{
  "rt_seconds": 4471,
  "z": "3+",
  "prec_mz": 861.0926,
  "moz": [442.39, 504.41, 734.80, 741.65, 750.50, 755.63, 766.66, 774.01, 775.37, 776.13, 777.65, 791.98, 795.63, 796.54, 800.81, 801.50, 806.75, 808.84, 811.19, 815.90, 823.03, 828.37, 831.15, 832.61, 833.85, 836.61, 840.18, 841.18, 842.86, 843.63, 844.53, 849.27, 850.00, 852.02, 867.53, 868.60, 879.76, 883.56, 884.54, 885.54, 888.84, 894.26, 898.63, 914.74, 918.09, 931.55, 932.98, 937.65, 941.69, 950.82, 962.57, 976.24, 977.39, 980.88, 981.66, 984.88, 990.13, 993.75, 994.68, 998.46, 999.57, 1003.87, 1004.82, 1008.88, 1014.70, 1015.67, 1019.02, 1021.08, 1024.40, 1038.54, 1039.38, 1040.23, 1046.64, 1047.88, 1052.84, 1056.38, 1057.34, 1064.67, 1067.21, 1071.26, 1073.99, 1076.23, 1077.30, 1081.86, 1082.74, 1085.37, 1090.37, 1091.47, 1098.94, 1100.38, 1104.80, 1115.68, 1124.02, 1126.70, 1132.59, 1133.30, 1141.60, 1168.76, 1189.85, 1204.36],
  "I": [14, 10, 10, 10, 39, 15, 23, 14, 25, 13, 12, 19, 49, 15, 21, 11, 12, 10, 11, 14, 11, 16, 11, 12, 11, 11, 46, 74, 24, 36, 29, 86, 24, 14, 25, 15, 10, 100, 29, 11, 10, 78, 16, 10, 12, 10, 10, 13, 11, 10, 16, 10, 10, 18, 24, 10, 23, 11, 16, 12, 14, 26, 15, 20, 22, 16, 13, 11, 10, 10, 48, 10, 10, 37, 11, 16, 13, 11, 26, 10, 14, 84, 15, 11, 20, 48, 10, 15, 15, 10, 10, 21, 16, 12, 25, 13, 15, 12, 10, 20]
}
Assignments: 883.56: y7, 1014.70: y8 +M, 1115.68: y9 +T, 750.50: y13 2+, 894.26: y16 2+ +GET, 950.82: y17 2+ +L, 1085.37: y20 2+ +GPD, 795.63: b8, 981.66: b10 +GE, 1082.74: b11 +T, 850.00: b17 2+, 898.63: b18 2+ +P, 1204.36: b23 2+, 841.18: b17-H2O 2+, 796.54: b8 iso1, 884.54: y7 iso1, 1015.67: y8 iso1
Plausible peptides:
1. VTVIGPDLGETPEGTTMPFGM[+15.9949]IFR [85%]
Mods: oxidation on M21 | Molecular formula: C115H181N27O36S2 | Theoretical neutral mass: 2580.2604 Da | Error: -1.7 ppm | Bonds covered: 10 of 23 | Residues the ladder does not order: V1-I4, G5-D7, G9-E10, P12-T15, F19-F23

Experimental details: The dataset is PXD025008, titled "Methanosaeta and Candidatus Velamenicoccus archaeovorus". Differential ultracentrifugation (10 000 S and 100 S), protein extraction, SDS-PAGE with 10 slices per lane, in-gel trypsin digestion, C18 ZipTip cleanup, Easy-nLC II nano-HPLC with LTQ Orbitrap Velos MS/MS. Experimental condition: run type: fraction series; organism: Methanosaeta and Candidatus Velamenicoccus archaeovorus (enrichment culture); material: cells; medium: methanogenic medium with limonene as carbon source; fraction: gel slice 10. The peptides result from digestion with trypsin. Instrument and fragmentation method: LTQ Orbitrap Velos, CID. Expect fragment mass errors of up to 0.5 m/z.